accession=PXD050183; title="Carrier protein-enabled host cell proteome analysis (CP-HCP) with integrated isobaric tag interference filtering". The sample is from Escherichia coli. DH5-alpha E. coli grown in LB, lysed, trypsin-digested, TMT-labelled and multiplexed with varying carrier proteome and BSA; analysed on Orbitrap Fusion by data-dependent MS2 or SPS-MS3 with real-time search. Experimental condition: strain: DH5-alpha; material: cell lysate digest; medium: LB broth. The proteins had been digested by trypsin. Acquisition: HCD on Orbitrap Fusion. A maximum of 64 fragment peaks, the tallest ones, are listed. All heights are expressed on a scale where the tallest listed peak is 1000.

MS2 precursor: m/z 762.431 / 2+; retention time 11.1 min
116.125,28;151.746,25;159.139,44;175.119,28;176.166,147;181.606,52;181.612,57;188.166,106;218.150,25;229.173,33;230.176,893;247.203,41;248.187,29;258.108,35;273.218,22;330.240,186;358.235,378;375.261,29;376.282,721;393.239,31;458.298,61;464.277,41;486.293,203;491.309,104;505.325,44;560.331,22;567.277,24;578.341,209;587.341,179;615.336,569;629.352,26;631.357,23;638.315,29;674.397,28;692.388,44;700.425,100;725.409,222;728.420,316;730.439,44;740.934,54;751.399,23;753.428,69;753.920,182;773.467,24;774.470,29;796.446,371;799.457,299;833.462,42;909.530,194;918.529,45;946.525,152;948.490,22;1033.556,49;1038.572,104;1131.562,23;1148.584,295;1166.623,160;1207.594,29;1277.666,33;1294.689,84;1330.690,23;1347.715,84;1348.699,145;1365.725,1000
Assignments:
ion	m/z
QE internal	258.108
a1	330.240
b1	358.235
y1	376.282
a2	458.298
b2	486.293
y2	491.309
y3-H2O	560.331
y3	578.341
a3	587.341
b3	615.336
a4	700.425
y4	725.409
b4	728.420
precursor-H2O++	753.428
precursor-NH3++	753.920
y5	796.446
b5	799.457
y6	909.530
a6	918.529
b6	946.525
b7	1033.556
y7	1038.572
b8-NH3	1131.562
b8	1148.584
y8	1166.623
Candidate: (tmt)-QQEIAFSDK(tmt) [0.99]
PTMs: a TMT 6/10/11-plex tag on the N-terminus and a TMT 6/10/11-plex tag on K9
Chemical formula: C62[13C]8H112N14[15N]2O21
Monoisotopic mass: 1522.8397 Da
Matched intensity: 60%
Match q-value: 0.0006
Source protein: Lysine/arginine/ornithine-binding periplasmic protein (argT, P09551)
Protein positions: 100-108
Taxon: Escherichia coli
Precursor neutral mass: 1522.847 Da
Order taken from the database: none